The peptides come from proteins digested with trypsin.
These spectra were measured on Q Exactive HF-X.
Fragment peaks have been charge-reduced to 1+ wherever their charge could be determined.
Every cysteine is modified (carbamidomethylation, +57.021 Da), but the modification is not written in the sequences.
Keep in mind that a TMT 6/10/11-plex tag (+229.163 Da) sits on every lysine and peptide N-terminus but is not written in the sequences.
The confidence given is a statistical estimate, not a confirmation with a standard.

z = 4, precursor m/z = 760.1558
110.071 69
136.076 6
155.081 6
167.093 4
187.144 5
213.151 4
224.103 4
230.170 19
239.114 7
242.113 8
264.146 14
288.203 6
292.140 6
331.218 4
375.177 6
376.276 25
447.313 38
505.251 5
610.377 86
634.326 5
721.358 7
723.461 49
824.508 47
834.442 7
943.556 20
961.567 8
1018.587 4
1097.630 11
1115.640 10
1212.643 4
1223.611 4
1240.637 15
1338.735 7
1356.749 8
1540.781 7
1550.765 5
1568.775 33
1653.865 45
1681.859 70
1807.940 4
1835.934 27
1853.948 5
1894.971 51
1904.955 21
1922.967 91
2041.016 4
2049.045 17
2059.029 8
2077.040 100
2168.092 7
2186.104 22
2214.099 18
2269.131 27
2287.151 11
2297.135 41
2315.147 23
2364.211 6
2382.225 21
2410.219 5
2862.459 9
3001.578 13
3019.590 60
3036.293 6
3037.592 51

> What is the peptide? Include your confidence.
TSSESIYSRPGSSIPGSPGHTIYAK
ID confidence: confident
Next best: n/a

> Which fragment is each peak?
  110.071 H immonium
  136.076 Y immonium
  155.081 int. PG
  224.103 int. PGS-H2O
  230.170 whole tag
  239.114 int. HT
  242.113 int. PGS
  292.140 int. PGH
  331.218 b1
  376.276 y1
  447.313 y2
  610.377 y3
  634.326 b4
  721.358 b5
  723.461 y4
  824.508 y5
  834.442 b6
  943.556 y6-H2O
  961.567 y6
  1018.587 y7
  1097.630 y8-H2O
  1115.640 y8
  1212.643 a9
  1223.611 b9-NH3
  1240.637 b9
  1338.735 y11-H2O
  1356.749 y11
  1540.781 a13
  1550.765 b13-H2O
  1568.775 b13
  1653.865 a14
  1681.859 b14
  1807.940 a16
  1835.934 b16
  1894.971 a17
  1904.955 b17-H2O
  1922.967 b17
  2049.045 a19
  2059.029 b19-H2O
  2077.040 b19
  2186.104 a20
  2214.099 b20
  2287.151 a21
  2297.135 b21-H2O
  2315.147 b21
  2410.219 b22-H2O
  3037.592 parent

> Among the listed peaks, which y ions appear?
y1, y2, y3, y4, y5, y6, y7, y8 and y11.

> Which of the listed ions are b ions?
b1, b4, b5, b6, b9, b13, b14, b16, b17, b19, b20 and b21.

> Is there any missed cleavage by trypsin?
No missed cleavages.

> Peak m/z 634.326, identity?
At m/z 634.326: b4, corresponding to the first 4 residues (TSSE), charge 1+.